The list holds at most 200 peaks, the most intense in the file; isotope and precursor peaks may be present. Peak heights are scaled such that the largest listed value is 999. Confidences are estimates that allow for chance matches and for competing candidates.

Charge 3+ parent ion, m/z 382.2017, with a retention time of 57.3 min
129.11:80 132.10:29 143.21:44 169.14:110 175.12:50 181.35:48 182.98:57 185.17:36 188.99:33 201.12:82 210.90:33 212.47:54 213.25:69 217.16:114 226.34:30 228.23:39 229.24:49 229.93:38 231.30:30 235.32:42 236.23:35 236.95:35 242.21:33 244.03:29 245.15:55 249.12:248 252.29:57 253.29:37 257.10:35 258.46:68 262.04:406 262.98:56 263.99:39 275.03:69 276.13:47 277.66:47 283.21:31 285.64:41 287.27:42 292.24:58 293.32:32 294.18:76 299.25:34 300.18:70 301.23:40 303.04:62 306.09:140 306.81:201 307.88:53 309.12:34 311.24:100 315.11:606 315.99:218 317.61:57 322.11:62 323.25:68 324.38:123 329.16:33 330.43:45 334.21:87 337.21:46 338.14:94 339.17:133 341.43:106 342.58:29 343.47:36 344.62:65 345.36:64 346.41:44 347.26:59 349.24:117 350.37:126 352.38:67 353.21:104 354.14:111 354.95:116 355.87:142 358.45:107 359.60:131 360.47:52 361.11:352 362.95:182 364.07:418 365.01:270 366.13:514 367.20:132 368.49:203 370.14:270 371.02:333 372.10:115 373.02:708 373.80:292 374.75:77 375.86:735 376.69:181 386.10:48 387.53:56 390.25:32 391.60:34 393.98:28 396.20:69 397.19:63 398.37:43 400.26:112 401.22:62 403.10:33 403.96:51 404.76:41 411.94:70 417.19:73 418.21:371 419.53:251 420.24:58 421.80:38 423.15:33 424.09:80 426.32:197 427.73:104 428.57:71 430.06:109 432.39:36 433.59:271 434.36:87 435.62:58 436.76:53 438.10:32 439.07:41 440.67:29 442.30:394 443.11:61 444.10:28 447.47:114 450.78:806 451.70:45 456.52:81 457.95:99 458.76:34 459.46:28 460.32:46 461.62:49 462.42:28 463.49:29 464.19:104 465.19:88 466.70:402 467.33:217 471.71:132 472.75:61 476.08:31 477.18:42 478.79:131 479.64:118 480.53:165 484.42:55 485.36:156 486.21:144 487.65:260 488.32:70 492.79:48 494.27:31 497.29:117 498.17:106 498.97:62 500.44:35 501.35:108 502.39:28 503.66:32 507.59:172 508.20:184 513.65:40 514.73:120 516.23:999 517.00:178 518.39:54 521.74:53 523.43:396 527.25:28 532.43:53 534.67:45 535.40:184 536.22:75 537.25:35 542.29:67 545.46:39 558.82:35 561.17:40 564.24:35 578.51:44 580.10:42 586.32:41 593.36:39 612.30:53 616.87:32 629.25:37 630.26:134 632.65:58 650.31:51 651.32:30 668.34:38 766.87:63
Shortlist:
1. IMRDPNGVSR [99%]
Calculated mass: 1143.5819 Da
Error: +1.2 ppm
Share of listed intensity explained: 24%
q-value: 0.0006
From protein: Polyadenylate-binding protein (KIW84_060351, A0A9D4W2D5)
Location: 342-351
Organism: Pisum sativum
Neutral mass: 1143.583 Da
What each peak is:
mz,ion
217.16,a2
262.04,y2
315.11,y6^2+
361.11,y3
364.07,b6^2+
373.02,y7^2+ or a3
418.21,y4
442.30,b8^2+
450.78,y8^2+
516.23,b4 or y9^2+
629.25,y6

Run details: In terms of species, the sample is from Lathyrus oleraceus. The sample: strain: k-3358 (low responsive); material: root; treatment: Rhizobium leguminosarum bv. viciae RCAM 1026 + arbuscular mycorrhizal fungi; time: 4 weeks growth; medium: non-sterile soil. Proteolysis: trypsin. Instrument = LTQ Orbitrap; fragmentation = CID. Fragments were measured at unit resolution, so match them within 0.5 m/z.